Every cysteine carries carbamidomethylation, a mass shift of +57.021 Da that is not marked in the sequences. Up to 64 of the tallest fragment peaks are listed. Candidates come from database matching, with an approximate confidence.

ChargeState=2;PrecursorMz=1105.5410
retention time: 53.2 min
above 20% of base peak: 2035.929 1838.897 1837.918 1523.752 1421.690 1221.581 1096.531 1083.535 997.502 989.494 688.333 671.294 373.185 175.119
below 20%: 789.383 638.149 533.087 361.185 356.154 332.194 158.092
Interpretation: TDRPVGYAFVDLSTPTEADR (0.90)
Elemental formula: C96H148N26O34 | Share of listed intensity explained: 83% | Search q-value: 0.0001 | From protein: Single-stranded TG1-3 DNA-binding protein (MMYC01_200135, A0A150ASG8) | Location: 86-105 | Observed mass: 2209.067 Da | Stretches of unproven order: T1-D2, P4-Y7, A8-D11, L12-S13, P15-E17, A18-D19
Peak labels: 175.119 = y1; 361.185 = y3; 688.333 = y6; 989.494 = y9; 1837.918 = y17; 997.502 = y18++; 373.185 = b3; 789.383 = b7; 1221.581 = b11; 1421.690 = b13; 2035.929 = b19; 158.092 = y1-NH3; 671.294 = y6-NH3; 356.154 = b3-NH3; 1096.531 = precursor-H2O++

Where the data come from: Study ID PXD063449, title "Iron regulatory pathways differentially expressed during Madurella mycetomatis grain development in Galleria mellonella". Taxonomy: Madurella mycetomatis. Digest: trypsin. Instrument and fragmentation method: Q Exactive, HCD.